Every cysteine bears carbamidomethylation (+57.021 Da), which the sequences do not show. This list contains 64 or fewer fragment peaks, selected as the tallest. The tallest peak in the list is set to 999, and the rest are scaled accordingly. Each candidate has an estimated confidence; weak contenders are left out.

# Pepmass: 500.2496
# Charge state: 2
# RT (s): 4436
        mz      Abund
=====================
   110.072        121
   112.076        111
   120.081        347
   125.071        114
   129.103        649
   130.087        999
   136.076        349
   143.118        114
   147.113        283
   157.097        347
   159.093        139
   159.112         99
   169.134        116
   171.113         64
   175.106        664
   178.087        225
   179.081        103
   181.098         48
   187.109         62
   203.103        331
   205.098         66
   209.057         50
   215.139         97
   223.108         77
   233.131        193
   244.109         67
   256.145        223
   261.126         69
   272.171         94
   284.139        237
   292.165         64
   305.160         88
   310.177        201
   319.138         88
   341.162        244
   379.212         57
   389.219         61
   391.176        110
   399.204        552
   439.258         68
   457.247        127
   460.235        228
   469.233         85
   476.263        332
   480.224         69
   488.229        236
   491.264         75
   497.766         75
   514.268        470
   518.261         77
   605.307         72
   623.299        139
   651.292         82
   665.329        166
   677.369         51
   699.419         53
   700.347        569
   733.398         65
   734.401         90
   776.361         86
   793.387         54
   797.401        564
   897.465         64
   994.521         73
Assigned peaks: y1 (147.113), y2 (310.177), y3 (457.247), y4 (514.268), y5 (700.347), y6 (797.401), y6^2 (399.204), b2 (203.103), y1-18 (129.103), y1-17 (130.087), y2-18 (292.165), a2 (175.106), internal GF (205.098), internal WG (244.109), internal PW-28 (256.145), internal PW (284.139), internal PWG (341.162), internal WGF (391.176), internal PWGF (488.229), internal PWGFY (651.292), imm(F) (120.081), imm(Y) (136.076), imm(W) (159.093)
Ranked matches:
  TTPWGFYK: 99%
PTMs: none
Elemental formula: C50H66N10O12
Calculated mass: 998.4862 Da
Backbone bonds with an ion: 6 of 7
Protein match: beta-glucosidase (A0A8R2C7J1)
Species: Bombyx mori
Neutral mass: 998.485 Da
Probable second peptide in the scan: M[+15.9949]IELPYKEPGFR (3+), giving b2 (261.126), y3 (379.212), y4 (476.263), y5 (605.307), y6 (733.398)

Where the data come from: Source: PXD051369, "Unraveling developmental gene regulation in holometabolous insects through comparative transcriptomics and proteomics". Species sampled: Bombyx mori. The digestion used trypsin. Spectra were acquired by HCD fragmentation; the instrument was Orbitrap Exploris 480.